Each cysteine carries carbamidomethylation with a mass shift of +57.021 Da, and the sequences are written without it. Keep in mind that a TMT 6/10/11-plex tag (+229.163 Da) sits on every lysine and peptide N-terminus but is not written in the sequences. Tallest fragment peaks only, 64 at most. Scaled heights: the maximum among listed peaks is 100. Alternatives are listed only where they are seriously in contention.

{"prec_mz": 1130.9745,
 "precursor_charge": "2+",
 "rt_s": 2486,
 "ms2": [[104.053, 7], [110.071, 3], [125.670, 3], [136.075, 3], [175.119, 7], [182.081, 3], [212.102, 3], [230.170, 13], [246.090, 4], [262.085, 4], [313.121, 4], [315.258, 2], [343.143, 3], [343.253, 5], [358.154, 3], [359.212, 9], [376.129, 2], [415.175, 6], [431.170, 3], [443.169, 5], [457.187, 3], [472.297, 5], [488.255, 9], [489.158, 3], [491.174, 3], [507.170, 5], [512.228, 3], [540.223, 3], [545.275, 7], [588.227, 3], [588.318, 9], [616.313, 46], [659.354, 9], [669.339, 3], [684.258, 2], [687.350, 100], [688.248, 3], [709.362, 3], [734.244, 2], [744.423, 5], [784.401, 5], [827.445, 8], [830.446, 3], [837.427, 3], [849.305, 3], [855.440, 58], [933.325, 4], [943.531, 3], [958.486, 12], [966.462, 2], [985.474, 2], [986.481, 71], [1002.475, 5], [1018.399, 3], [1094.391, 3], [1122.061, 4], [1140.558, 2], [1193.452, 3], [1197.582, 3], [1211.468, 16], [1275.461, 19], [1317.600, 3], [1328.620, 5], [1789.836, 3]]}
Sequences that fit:
1. EEGAAPAMPGGMGGMGGM(ox)GGMY (leaning)
2. EEGAAPAMPGGMGGM(ox)GGMGGMY (doubtful)
3. EEGAAPAMPGGMGGMGGMGGM(ox)Y (doubtful)
Positional isomers that this scan does not fully resolve.
Species: Oceanidesulfovibrio marinus
Neutral mass: 2259.934 Da
Fragment matches (best match):
- b5, 687.35
- b8, 986.48
- b7, 855.44
- b4, 616.31
- y14, 1275.46
- y14-CH4SO, 1211.47
- whole tag, 230.17
- a8, 958.49
- a4, 588.32
- a5, 659.35
- b1, 359.21
- b2, 488.26
- a7, 827.45
- M immonium, 104.05
- b3, 545.28
- b6, 784.40
- b12, 1328.62
- internal GGM, 246.09
- internal GGM(ox), 262.09
- y10, 933.33
- y2, 313.12
- y7, 688.25
- internal PGGMGG, 457.19
- internal PGG, 212.10
- internal MPGG, 343.14
- b5-H2O, 669.34
- b7-H2O, 837.43
- b11, 1197.58
- Y immonium, 136.08
- y1, 182.08
- b10, 1140.56

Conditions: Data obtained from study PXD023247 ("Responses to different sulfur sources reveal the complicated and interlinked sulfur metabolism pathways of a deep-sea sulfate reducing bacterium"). organism=Oceanidesulfovibrio marinus. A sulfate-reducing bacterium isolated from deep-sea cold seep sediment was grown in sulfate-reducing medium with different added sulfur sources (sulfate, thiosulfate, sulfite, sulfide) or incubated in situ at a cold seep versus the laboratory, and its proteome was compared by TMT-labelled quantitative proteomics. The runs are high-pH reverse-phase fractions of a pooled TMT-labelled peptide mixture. Conditions of this sample: run type: fraction series; strain: CS1; material: cells. enzyme=trypsin. The spectra come from Q Exactive Plus, and fragmentation was by HCD.